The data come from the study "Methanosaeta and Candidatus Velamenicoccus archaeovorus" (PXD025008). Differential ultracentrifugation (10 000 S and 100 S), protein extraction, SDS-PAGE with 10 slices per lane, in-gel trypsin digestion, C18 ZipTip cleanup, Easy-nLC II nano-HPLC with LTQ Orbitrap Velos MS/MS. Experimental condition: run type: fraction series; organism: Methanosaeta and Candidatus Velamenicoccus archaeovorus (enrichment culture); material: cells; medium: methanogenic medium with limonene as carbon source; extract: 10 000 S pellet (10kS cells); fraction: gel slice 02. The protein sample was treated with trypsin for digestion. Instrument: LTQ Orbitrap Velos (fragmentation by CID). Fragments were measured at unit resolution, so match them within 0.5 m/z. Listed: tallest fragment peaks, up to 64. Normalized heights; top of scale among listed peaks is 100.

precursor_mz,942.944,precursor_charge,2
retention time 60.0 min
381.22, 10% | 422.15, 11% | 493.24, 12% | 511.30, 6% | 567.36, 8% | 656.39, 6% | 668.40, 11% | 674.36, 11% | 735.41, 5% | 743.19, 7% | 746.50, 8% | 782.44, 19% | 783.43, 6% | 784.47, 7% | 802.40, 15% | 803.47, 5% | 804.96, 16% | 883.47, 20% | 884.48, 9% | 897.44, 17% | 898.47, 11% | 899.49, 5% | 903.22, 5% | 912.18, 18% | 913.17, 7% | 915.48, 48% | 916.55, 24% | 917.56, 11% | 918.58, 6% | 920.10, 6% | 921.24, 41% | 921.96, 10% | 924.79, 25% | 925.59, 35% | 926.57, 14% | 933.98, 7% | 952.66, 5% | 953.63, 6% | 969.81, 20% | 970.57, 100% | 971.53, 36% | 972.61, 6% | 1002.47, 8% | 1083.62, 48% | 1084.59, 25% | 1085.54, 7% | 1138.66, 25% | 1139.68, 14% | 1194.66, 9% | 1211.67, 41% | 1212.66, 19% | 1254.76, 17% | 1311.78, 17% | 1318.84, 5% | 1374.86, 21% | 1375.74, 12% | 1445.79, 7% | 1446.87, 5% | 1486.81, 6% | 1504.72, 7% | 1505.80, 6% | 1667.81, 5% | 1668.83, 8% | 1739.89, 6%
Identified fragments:
y(8)	970.57
b(7)	915.48
y(9)	1083.62
y(10)	1211.67
y(8) M+1	971.53
y(9) M+1	1084.59
b(7) M+1	916.55
y(11)	1374.86
y(7)	883.47
y(10) M+1	1212.66
y(6)	782.44
b(7)-H2O	897.44
y(13)^2	804.96
b(6)	802.40
y(11) M+1	1375.74
b(4)-H2O	493.24
b(3)-H2O	422.15
y(5)	668.40
b(5)	674.36
y(3)	381.22
y(10)-NH3	1194.66
y(7) M+1	884.48
y(4)	567.36
b(8)	1002.47
y(12)	1445.79
b(6)-H2O	784.47
p-H2O^2	933.98
b(12)	1504.72
b(5)-H2O	656.39
b(12)-H2O	1486.81
y(6) M+1	783.43
b(12) M+1	1505.80
y(8)-NH3	953.63
b(4)	511.30
y(12) M+1	1446.87
b(6) M+1	803.47
b(13)	1667.81
b(11)	1318.84
Peptide call: EFYAYQISTNTWYAK
Assignment confidence: confident
Chemical formula: C90H121N19O26; Bond coverage: 12 of 14; Measured neutral mass: 1883.873 Da